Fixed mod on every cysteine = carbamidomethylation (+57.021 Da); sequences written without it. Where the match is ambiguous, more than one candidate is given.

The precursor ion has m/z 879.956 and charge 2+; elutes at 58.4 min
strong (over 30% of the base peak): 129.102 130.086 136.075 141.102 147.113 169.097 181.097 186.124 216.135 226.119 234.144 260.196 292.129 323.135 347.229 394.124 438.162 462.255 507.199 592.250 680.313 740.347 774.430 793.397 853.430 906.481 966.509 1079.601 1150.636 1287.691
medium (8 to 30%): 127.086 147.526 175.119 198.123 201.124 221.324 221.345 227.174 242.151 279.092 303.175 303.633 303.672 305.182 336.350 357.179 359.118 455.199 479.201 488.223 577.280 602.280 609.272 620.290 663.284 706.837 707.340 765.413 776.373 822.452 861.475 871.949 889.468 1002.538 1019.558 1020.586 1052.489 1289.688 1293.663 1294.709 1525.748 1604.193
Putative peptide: unassigned
Neutral mass: 1757.897 Da

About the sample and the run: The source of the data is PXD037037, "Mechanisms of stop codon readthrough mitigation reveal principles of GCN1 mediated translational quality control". The study covers Caenorhabditis elegans and Homo sapiens. Peptides were generated by digestion with trypsin. The instrument was Q Exactive HF, and the fragmentation method was HCD.